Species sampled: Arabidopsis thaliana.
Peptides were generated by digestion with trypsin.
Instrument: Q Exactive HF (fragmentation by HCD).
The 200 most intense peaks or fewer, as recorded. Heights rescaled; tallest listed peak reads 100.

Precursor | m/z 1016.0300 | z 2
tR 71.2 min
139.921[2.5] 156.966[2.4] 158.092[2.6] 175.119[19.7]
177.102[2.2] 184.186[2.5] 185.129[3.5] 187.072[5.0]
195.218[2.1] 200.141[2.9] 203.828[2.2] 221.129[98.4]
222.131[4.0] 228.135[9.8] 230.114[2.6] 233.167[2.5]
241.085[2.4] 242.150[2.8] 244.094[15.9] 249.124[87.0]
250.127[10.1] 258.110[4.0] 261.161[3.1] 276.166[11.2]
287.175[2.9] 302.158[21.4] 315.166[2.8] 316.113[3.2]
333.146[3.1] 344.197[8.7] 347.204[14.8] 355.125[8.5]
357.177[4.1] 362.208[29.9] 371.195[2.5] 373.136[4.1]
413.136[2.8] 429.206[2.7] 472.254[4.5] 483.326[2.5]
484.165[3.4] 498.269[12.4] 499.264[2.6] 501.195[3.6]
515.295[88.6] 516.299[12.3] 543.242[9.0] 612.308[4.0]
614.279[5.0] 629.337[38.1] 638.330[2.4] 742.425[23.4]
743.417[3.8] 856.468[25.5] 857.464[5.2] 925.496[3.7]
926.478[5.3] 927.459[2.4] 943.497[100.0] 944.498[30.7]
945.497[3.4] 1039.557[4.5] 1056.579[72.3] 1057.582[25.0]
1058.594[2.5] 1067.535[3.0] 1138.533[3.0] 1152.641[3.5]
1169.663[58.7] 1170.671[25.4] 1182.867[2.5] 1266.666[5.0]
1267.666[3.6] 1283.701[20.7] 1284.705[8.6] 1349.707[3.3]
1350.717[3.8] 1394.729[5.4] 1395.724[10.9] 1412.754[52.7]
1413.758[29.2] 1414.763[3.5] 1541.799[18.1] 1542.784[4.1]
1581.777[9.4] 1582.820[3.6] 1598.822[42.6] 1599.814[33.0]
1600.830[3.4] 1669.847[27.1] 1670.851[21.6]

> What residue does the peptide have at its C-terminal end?
The residue is arginine (R).

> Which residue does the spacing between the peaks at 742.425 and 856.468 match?
Peak-to-peak difference 114.043; matches asparagine (N), residue mass 114.043.

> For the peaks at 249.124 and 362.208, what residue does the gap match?
The difference is 113.084, which corresponds to leucine or isoleucine (L/I), residue mass 113.084.

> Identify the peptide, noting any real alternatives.
TFLAGEENLLSNLNPAATR - 99%

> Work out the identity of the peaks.
m/z 175.12: y1
m/z 276.17: y2
m/z 347.20: y3
m/z 515.30: y5
m/z 629.34: y6
m/z 742.43: y7
m/z 856.47: y8
m/z 943.50: y9
m/z 472.25: y9 2+
m/z 1056.58: y10
m/z 1169.66: y11
m/z 1283.70: y12
m/z 1412.75: y13
m/z 1541.80: y14
m/z 1598.82: y15
m/z 1669.85: y16
m/z 249.12: b2
m/z 362.21: b3
m/z 158.09: y1-NH3
m/z 498.27: y5-NH3
m/z 612.31: y6-NH3
m/z 925.50: y9-H2O
m/z 926.48: y9-NH3
m/z 1039.56: y10-NH3
m/z 1152.64: y11-NH3
m/z 1394.73: y13-H2O
m/z 1395.72: y13-NH3
m/z 1581.78: y15-NH3
m/z 344.20: b3-H2O
m/z 221.13: a2
m/z 185.13: LA internal
m/z 187.07: GE internal
m/z 200.14: NL-CO internal
m/z 228.14: NL internal
m/z 233.17: FL-CO internal
m/z 242.15: LAG internal
m/z 244.09: EN internal
m/z 258.11: AGE internal
m/z 261.16: FL internal
m/z 315.17: LSN internal
m/z 316.11: GEE internal
m/z 355.13: EEN-H2O internal
m/z 357.18: ENL internal
m/z 371.20: LAGE internal
m/z 373.14: EEN internal
m/z 429.21: SNLN internal
m/z 222.13: a2 iso1
m/z 250.13: b2 iso1
m/z 516.30: y5 iso1
m/z 857.46: y8 iso1
m/z 944.50: y9 iso1
m/z 945.50: y9 iso2
m/z 1057.58: y10 iso1
m/z 1058.59: y10 iso2
m/z 1170.67: y11 iso1
m/z 1284.71: y12 iso1
m/z 1413.76: y13 iso1
m/z 1414.76: y13 iso2
m/z 1599.81: y15 iso1
m/z 1600.83: y15 iso2
m/z 1670.85: y16 iso1